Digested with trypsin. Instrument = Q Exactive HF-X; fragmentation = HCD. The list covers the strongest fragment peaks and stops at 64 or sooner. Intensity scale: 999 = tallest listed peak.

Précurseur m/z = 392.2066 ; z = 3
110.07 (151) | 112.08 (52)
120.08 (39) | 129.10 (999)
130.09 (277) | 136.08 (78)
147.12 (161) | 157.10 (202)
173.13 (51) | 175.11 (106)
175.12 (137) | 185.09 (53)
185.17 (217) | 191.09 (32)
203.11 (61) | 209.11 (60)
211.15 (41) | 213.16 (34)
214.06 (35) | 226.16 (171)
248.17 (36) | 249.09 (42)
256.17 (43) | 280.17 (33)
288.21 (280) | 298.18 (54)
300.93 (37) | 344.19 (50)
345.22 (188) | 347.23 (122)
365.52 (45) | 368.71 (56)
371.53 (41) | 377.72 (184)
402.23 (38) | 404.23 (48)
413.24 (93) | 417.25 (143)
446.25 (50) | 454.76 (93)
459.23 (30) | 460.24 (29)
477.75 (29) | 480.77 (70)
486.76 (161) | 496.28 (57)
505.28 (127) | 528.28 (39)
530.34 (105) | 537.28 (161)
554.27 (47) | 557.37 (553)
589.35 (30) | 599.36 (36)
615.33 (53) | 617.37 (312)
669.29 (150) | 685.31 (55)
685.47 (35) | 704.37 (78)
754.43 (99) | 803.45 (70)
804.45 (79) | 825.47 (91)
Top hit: TTM[Oxidation]AHSLELR - confident, 99%
PTMs: oxidation on M3; Theoretical neutral mass: 1173.5812 Da; Matched intensity: 36%; Organism: Carnobacterium divergens
Matched peaks:
* 175.12 = y1
* 288.21 = y2
* 417.25 = y3
* 530.34 = y4
* 617.37 = y5
* 754.43 = y6
* 377.72 = y6++
* 825.47 = y7
* 413.24 = y7++
* 486.76 = y8++
* 537.28 = y9++
* 203.11 = b2
* 599.36 = y5-H2O
* 368.71 = y6-H2O++
* 404.23 = y7-H2O++
* 454.76 = y8-CH4SO++
* 477.75 = y8-H2O++
* 505.28 = y9-CH4SO++
* 528.28 = y9-H2O++
* 185.09 = b2-H2O
* 175.11 = a2
* 110.07 = imm(H)